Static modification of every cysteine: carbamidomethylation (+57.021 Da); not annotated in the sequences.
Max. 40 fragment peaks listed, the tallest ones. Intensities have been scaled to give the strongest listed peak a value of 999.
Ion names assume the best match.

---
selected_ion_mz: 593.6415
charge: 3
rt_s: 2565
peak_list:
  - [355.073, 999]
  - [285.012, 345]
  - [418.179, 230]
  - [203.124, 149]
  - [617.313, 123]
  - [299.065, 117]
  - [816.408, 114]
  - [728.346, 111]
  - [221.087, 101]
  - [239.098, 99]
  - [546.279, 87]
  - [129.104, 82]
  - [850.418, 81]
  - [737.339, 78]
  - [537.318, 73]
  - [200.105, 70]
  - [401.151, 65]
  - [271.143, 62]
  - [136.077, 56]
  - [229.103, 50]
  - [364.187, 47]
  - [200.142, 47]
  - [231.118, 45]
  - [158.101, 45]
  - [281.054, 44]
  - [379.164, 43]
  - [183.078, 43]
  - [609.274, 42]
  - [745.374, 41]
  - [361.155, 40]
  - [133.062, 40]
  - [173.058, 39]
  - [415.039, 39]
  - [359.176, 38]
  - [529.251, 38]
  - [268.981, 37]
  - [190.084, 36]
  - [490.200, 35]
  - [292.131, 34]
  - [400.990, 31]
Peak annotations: 418.179 (y4) | 203.124 (a2) | 617.313 (y6) | 816.408 (y8) | 728.346 (y7-NH3) | 546.279 (y5) | 850.418 (b7) | 737.339 (b6) | 401.151 (y4-NH3) | 271.143 (AQA internal) | 136.077 (Imm-Y) | 231.118 (b2) | 379.164 (QSY internal) | 609.274 (b5) | 745.374 (y7) | 361.155 (QSY-H2O internal) | 133.062 (y1) | 173.058 (y2-NH3) | 359.176 (b3) | 529.251 (y5-NH3) | 190.084 (y2)
ID: MVQSYQLLAQAKPMGN
Certainty: very strong
PTMs: none
Chemical formula: C77H127N21O23S2
Monoisotopic mass: 1777.8855 Da
Error: +9.6 ppm
Neutral mass: 1777.903 Da
Order taken from the database: M1-V2, S4-Y5, P13-M14

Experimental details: Organism of origin: Homo sapiens. The fragmentation method was HCD.